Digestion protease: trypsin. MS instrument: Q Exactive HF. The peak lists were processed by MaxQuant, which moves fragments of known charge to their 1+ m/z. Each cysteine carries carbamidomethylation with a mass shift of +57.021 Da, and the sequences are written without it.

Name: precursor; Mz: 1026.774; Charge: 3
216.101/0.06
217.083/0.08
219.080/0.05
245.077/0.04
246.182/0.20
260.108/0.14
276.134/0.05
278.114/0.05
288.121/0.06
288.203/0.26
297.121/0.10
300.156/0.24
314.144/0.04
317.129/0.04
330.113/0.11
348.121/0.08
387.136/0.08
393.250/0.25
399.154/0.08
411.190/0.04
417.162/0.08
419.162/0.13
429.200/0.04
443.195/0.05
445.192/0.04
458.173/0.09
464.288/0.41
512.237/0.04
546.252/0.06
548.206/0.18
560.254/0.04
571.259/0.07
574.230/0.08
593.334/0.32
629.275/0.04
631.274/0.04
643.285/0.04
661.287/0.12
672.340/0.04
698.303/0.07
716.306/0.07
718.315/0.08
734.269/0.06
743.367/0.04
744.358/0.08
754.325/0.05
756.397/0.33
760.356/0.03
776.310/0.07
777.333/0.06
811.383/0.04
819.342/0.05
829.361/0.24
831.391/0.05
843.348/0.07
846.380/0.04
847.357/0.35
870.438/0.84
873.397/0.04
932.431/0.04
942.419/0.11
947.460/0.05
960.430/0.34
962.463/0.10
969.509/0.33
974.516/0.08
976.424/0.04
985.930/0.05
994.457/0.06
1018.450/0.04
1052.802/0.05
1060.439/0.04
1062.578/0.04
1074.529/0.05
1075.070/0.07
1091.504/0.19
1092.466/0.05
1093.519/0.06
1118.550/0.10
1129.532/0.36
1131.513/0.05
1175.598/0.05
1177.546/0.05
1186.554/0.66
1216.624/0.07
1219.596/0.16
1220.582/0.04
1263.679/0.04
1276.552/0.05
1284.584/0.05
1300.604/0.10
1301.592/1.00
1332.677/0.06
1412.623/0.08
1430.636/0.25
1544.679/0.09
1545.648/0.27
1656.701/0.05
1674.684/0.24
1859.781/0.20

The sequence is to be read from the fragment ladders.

Converting the precursor at m/z 1026.774 (3+) to neutral mass gives 3077.300 Da.

y ladder, read from the C-terminal end, beginning with water plus a proton (19.018):
y2 246.182: +227.164 = possibly K + V (order not shown)
y3 393.250: +147.068 = F
y4 464.288: +71.038 = A
y5 593.334: +129.046 = E
y6 756.397: +163.063 = Y
y7 870.438: +114.041 = N
y8 969.509: +99.071 = V
y9 1129.532: +160.023 = C(+57.02)
y10 1186.554: +57.022 = G
y11 1301.592: +115.038 = possibly D
y12 1430.636: +129.044 = E
y13 1545.648: +115.012 = D
y14 1674.684: +129.036 = E
y16 1859.781: +185.097 = possibly A + N, or G + K, or G + Q (order not shown)
Last y -> MH+ (whole peptide): 1218.53 = a gap, left open

b series from the N-terminal end, starting value H+ (1.007):
b2 219.080: +218.073 = possibly A + M(+15.99), or M + S (order not shown)
b3 348.121: +129.041 = E
b4 419.162: +71.041 = A
b5 548.206: +129.044 = E
b6 661.287: +113.081 = L/I
b7 776.310: +115.023 = D
b8 847.357: +71.047 = A
b9 960.430: +113.073 = L/I
b 1276.552: +316.122 = possibly C(+57.02) + R (order not shown)

Between the cleavages of b 960.430 and y 1859.781, by the precursor mass: 259.10 = possibly C(+57.02) + V, or M + Q (order not shown)
Between the cleavages of b 1276.552 and y 1859.781, by the precursor mass: 57.02 = G
Between the cleavages of b 1276.552 and y 1674.684, by the precursor mass: 128.08 = Q

Together the steps give <218.073>EAELDAL<259.10>GQEDE<115.038>GCVNYEAF<227.164>, with each open stretch written as its mass. Leu and Ile weigh the same, so both are written L.

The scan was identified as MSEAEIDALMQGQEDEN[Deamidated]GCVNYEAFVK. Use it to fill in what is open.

Gap 218.073 -> MS (218.073)
Gap 259.10 -> MQ (259.099)
Gap 115.038 -> N[Deamidated] (115.027)
Gap 227.164 -> VK (227.163)
Whole peptide: calculated 3077.294 Da, measured 3077.300.

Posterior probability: 98%
Identified fragments: 217.083 is internal-SE; 219.080 is b2; 245.077 is internal-ED; 246.182 is y2; 260.108 is internal-MQ; 278.114 is internal-NY; 288.121 is internal-SEA; 300.156 is internal-IDA; 314.144 is internal-QGQ; 317.129 is internal-MQG; 330.113 is b3-18; 348.121 is b3; 393.250 is y3; 417.162 is internal-SEAE; 419.162 is b4; 429.200 is internal-AEID; 464.288 is y4; 548.206 is b5; 593.334 is y5; 643.285 is b6-18; 661.287 is b6; 756.397 is y6; 776.310 is b7; 847.357 is b8; 870.438 is y7; 942.419 is b9-18; 960.430 is b9; 969.509 is y8; 1129.532 is y9; 1186.554 is y10; 1276.552 is b12; 1301.592 is y11; 1412.623 is y12-18; 1430.636 is y12; 1545.648 is y13; 1656.701 is y14-18; 1674.684 is y14; 1859.781 is y16